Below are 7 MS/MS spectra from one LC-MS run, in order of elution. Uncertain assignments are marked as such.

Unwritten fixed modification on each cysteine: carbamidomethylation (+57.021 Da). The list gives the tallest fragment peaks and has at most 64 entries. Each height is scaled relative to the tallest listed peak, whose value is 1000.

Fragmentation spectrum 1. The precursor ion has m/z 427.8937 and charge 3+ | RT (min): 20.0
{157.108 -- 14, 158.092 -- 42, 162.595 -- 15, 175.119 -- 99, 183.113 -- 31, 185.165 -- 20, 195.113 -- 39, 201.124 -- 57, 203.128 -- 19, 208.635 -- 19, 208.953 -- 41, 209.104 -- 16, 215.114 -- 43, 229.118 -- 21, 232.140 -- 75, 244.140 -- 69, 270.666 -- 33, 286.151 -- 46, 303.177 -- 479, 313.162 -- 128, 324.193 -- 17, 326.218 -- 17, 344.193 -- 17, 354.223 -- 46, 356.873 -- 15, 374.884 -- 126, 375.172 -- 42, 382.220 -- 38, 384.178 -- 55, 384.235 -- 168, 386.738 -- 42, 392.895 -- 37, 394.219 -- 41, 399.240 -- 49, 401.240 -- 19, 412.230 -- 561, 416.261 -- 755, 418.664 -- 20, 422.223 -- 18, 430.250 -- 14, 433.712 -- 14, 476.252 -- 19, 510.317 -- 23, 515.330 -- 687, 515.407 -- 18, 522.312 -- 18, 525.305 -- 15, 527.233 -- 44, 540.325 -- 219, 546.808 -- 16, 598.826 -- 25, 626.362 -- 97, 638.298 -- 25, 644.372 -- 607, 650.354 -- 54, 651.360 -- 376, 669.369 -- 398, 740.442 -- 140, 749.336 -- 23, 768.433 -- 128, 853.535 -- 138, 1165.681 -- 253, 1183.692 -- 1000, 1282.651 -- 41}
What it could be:
1) RSS[Phospho]VKEVLAGR - probable, 95%
Molecular formula: C50H93N18O19P
Ions assigned:
157.11  y1-H2O
158.09  y1-NH3
175.12  y1
201.12  internal EV-CO
208.64  y4²⁺
215.11  y2-NH3
229.12  internal EV
232.14  y2
244.14  b2
270.67  b5-H3PO4²⁺
286.15  y3-NH3
303.18  y3
313.16  b3-H3PO4
375.17  b6-H2O²⁺
384.18  b6²⁺
386.74  y7²⁺
412.23  b4-H3PO4
416.26  y4
433.71  b7²⁺
515.33  y5
540.33  b5-H3PO4
626.36  y6-H2O
638.30  b5
644.37  y6
669.37  b6-H3PO4
749.34  b6-H2O
768.43  b7-H3PO4

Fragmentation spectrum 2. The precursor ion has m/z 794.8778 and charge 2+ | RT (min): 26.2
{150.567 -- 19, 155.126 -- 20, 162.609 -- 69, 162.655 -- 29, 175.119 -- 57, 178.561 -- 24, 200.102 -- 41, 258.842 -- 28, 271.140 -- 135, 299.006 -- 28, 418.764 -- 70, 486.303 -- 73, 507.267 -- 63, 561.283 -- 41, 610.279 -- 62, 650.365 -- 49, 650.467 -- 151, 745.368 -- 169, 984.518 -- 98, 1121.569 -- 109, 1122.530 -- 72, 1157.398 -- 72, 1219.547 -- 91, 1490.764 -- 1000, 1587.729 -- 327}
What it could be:
1) GAAAVHATGAES[Phospho]PTLR - favoured, 75%
2) GAAAVHAT[Phospho]GAESPTLR - outside chance, 10%
Positional isomers that this scan does not fully resolve.
Ions assigned, taking the likeliest candidate:
175.12  y1
200.10  b3
271.14  b4
486.30  y4
507.27  b6
561.28  y11-H3PO4²⁺
610.28  y11²⁺
984.52  y10-H3PO4
1121.57  y11-H3PO4
1219.55  y11

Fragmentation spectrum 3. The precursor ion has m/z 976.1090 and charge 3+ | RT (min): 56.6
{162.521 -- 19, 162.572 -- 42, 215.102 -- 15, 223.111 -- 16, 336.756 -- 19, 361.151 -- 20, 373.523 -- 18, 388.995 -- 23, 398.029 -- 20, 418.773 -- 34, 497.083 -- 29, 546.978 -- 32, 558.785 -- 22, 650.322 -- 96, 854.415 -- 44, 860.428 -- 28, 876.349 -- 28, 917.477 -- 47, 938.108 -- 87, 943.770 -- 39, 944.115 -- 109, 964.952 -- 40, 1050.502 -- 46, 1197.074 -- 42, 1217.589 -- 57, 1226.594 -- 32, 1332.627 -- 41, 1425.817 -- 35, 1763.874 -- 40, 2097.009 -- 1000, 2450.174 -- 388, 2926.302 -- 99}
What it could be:
1) YSQGGGS[Phospho]LPAGSTTHLDHYGNTGTGGVVR - uncertain, 55%
2) YS[Phospho]QGGGSLPAGSTTHLDHYGNTGTGGVVR - outside chance, 35%
Positional isomers that this scan does not fully resolve.
Ions assigned, taking the likeliest candidate:
223.11  a2
361.15  b3-H2O
917.48  y10
964.95  y19²⁺
1197.07  y25-H3PO4²⁺
1217.59  y12
1332.63  y13
2097.01  y21
2450.17  y26-H3PO4
2926.30  parent

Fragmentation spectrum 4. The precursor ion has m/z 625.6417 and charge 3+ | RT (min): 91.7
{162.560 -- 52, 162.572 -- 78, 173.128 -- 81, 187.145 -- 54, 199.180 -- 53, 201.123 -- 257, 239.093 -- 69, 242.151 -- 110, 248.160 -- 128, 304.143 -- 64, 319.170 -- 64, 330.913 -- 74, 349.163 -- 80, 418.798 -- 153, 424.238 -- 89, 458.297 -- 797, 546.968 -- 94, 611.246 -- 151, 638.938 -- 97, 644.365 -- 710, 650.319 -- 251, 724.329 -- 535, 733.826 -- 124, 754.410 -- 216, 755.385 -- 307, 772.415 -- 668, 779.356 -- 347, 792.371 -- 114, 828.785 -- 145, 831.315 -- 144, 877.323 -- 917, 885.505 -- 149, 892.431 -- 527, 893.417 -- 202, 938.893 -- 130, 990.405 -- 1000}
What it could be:
1) AQMHS[Phospho]LELIQGEPLTK - probable, 90%
Molecular formula: C78H132N21O28PS
Ions assigned:
242.15  internal IQ
248.16  y2
458.30  y4
644.37  y6
650.32  b6-H3PO4
754.41  y7-H2O
755.39  y7-NH3
772.42  y7
779.36  b7-H3PO4
877.32  b7
885.51  y8
892.43  b8-H3PO4
893.42  y15-H2O²⁺
990.41  b8

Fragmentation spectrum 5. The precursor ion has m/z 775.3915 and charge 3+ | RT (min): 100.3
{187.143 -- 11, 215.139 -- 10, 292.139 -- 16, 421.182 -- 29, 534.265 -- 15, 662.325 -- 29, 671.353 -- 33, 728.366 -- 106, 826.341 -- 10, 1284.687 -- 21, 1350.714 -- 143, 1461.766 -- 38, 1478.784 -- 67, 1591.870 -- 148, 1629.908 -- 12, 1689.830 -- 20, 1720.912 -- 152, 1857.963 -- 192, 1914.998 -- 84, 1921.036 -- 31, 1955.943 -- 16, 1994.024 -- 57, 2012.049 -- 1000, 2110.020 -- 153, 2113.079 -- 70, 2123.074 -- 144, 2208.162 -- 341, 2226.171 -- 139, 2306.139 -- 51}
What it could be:
1) LTPGHELQPLALIDARPCS[Phospho]R - probable, 90%
Molecular formula: C97H163N30O32PS
Ions assigned:
187.14  a2
215.14  b2
292.14  internal PGH
421.18  internal PGHE
534.27  internal PGHEL
662.33  internal PGHELQ
728.37  y6-H3PO4
826.34  y6
1350.71  y12-H3PO4
1478.78  y13-H3PO4
1591.87  y14-H3PO4
1689.83  y14
1720.91  y15-H3PO4
1857.96  y16-H3PO4
1915.00  y17-H3PO4
1955.94  y16
2012.05  y18-H3PO4
2110.02  y18
2113.08  y19-H3PO4

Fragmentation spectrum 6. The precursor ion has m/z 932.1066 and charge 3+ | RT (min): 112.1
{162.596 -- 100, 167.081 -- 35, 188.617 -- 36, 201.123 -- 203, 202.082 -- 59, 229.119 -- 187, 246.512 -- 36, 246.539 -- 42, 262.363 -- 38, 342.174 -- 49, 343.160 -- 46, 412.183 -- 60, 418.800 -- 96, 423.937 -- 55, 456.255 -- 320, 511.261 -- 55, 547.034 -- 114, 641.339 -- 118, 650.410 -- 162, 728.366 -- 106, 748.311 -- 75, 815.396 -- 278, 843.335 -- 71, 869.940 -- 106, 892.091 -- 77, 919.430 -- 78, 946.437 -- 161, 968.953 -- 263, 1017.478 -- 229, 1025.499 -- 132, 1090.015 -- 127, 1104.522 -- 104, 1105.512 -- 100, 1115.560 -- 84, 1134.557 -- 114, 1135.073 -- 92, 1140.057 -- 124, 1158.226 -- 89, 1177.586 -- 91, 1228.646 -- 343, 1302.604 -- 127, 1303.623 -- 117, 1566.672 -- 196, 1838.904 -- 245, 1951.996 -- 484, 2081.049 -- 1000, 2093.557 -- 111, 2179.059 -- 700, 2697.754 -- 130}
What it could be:
1) DLNSSVEITRLPS[Phospho]PTSAMSSGGAPP[Oxidation]AR - favoured, 65%
2) DLNSSVEITRLPS[Phospho]PTSAMSSGGAP[Oxidation]PAR - outside chance, 30%
Positional isomers that this scan does not fully resolve.
Ions assigned, taking the likeliest candidate:
201.12  a2
202.08  internal NS
229.12  b2
342.17  y3-NH3
343.16  b3
412.18  b4-H2O
456.26  y4
641.34  y7
728.37  y8
815.40  y9
946.44  y10
968.95  y19²⁺
1017.48  y11
1025.50  y20²⁺
1090.02  y21²⁺
1104.52  y12
1115.56  b10
1177.59  y24-H3PO4²⁺
1228.65  b11
1302.60  y14
1566.67  y16
1838.90  y19-H3PO4
1952.00  y20-H3PO4
2081.05  y21-H3PO4
2179.06  y21

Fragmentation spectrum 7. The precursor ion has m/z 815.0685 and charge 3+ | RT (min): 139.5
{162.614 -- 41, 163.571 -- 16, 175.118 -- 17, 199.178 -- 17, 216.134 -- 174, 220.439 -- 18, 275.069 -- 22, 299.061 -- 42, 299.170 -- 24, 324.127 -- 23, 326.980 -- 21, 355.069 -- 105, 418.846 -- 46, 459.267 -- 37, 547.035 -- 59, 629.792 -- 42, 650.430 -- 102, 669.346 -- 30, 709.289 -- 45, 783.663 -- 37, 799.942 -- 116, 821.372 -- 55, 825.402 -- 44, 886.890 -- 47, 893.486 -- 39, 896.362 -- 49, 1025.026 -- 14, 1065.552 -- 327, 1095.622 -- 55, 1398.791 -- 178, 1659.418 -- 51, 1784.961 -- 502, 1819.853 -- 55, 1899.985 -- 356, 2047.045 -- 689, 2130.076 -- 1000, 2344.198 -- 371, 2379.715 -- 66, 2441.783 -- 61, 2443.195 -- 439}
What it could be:
1) SKT[Phospho]FDWAEFRPIAQALAQQR - probable, 90%
Molecular formula: C107H164N31O33P
Ions assigned:
175.12  y1
216.13  b2
299.17  b3-H3PO4
799.94  y14²⁺
1065.55  y18-H3PO4²⁺
1095.62  y10
1398.79  y12
1784.96  y15
1899.99  y16
2047.05  y17
2130.08  y18-H3PO4
2443.20  parent

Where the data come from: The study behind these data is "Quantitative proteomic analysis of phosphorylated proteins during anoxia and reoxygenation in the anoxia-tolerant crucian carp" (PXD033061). Sample origin: Carassius carassius. The study asks how protein phosphorylation in the brain and liver of the anoxia-tolerant crucian carp changes during anoxia and reoxygenation. Fish were kept 5 days in normoxia, 5 days in anoxia, or 5 days in anoxia followed by 1 day of reoxygenation, and phosphopeptides were quantified label-free. This deposit holds only brain runs. Recorded for this sample: material: brain; extract: phosphopeptides (TiO2 enrichment). Proteolytic enzyme: trypsin. Spectrometer: Q Exactive.